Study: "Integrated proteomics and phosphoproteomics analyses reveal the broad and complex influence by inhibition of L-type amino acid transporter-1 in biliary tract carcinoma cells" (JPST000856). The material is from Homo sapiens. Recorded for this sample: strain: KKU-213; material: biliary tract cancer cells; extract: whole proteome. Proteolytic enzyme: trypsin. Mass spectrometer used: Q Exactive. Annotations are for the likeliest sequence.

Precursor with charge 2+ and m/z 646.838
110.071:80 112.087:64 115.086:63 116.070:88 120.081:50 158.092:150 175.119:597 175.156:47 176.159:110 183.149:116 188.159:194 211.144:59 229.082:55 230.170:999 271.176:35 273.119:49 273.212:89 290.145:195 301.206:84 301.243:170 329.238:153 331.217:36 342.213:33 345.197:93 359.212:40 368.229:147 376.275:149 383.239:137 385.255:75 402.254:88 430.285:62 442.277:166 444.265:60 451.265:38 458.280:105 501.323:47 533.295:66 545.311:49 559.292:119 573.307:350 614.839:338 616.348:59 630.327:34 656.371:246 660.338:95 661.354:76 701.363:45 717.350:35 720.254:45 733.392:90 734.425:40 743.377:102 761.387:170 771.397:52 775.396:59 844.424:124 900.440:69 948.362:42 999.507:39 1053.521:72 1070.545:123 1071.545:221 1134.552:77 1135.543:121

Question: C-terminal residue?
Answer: Arginine (R)

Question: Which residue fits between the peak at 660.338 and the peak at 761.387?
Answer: The step is 101.049; threonine (T) has residue mass 101.048 and matches it.

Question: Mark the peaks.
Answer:
m/z 175.119: y1+
m/z 385.255: y3+
m/z 329.238: b1+
m/z 458.280: b2+
m/z 573.307: b3+
m/z 660.338: b4+
m/z 761.387: b5+
m/z 158.092: y1-NH3+
m/z 271.176: y2-NH3+
m/z 368.229: y3-NH3+
m/z 656.371: y6-CH4SO+
m/z 771.397: y7-CH4SO+
m/z 900.440: y8-CH4SO+
m/z 743.377: b5-H2O+
m/z 844.424: b6-CH4SO+
m/z 301.243: a1+
m/z 430.285: a2+
m/z 545.311: a3+
m/z 733.392: a5+
m/z 614.839: parent-CH4SO++
m/z 112.087: immonium R-NH3
m/z 230.170: tag ion

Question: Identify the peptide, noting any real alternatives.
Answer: {"[+229.1629]-VEDSTM[+15.9949]PIR": "99%"}